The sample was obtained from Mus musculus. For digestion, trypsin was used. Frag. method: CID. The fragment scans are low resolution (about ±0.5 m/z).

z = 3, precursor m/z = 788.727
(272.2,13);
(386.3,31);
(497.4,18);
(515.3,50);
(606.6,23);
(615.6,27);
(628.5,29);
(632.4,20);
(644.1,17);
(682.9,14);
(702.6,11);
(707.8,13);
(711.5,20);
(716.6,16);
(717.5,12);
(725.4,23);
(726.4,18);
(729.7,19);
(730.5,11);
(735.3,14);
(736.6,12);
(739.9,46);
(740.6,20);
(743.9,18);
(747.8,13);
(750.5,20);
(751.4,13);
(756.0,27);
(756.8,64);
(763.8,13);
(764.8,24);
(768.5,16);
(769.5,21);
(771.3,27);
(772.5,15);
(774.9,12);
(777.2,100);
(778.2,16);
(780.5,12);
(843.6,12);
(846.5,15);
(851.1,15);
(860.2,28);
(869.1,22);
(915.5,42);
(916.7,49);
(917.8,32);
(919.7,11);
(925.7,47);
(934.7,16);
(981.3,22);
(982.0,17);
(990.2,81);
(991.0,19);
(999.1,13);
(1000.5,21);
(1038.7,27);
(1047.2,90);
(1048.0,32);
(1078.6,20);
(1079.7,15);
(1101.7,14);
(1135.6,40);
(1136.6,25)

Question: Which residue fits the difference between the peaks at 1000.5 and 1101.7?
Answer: Peak-to-peak difference 101.2; matches threonine (T), residue mass 101.0.

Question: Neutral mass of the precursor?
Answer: The value is 2363.159 Da, the product of (m/z − 1.00728) and 3.

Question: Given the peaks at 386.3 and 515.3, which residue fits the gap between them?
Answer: Between the peaks lies a gap of 129.0, matching glutamate (E), for which the residue mass is 129.0.

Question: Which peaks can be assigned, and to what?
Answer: 272.2 -> y2+ +PR; 386.3 -> y3+ +N; 515.3 -> y4+ +E; 628.5 -> y5+ +L; 915.5 -> y8+ +EGT; 1078.6 -> y9+ +Y; 1135.6 -> y10+ +G; 632.4 -> y11++ +Q; 682.9 -> y12++ +T; 777.2 -> y14++ +GM; 934.7 -> y17++ +PAF; 497.4 -> b5+; 1000.5 -> b10+; 1101.7 -> b11+ +T; 615.6 -> b12++ +Q; 644.1 -> b13++ +G; 725.4 -> b14++ +Y; 869.1 -> b17++ +EGT; 925.7 -> b18++ +L; 990.2 -> b19++ +E; 1047.2 -> b20++ +N; 916.7 -> b18-H2O++; 1079.7 -> y9+ iso1; 1136.6 -> y10+ iso1

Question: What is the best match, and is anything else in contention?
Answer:
#1 GPTLKPAFGMTQGYEGTLENPR (99%)

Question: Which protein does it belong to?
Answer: Isoform 3 of Titin (Ttn, A2ASS6-3), residues 4685 to 4706.